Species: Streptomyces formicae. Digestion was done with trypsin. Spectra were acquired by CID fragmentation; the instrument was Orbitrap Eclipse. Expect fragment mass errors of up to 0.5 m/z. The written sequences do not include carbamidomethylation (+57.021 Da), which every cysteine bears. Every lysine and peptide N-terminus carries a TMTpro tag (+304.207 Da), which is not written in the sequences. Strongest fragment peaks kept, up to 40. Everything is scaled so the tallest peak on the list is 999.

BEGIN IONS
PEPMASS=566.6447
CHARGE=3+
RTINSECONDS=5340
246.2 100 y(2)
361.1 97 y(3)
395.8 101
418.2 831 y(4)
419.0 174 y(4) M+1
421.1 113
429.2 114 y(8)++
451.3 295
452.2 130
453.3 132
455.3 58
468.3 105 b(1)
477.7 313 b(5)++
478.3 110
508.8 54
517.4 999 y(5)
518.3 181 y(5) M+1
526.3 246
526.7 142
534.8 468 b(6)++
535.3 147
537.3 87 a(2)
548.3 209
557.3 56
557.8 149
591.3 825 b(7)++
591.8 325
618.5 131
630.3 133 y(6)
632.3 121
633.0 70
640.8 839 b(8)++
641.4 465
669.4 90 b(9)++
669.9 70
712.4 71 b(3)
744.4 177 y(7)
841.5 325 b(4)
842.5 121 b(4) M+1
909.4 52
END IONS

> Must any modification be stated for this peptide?
No, there is none to report.

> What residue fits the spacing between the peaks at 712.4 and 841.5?
gap=129.1; residue=glutamate (E); residue mass=129.0

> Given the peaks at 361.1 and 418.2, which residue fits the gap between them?
Gap of 57.1 observed, consistent with residue mass 57.0 for glycine (G).

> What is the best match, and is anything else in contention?
YPFEINLVGDAR [very strong]

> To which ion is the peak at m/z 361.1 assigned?
The ion y(3) gives the peak at m/z 361.1; it corresponds to the last 3 residues (DAR), charge 1+.

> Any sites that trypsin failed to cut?
The peptide contains none.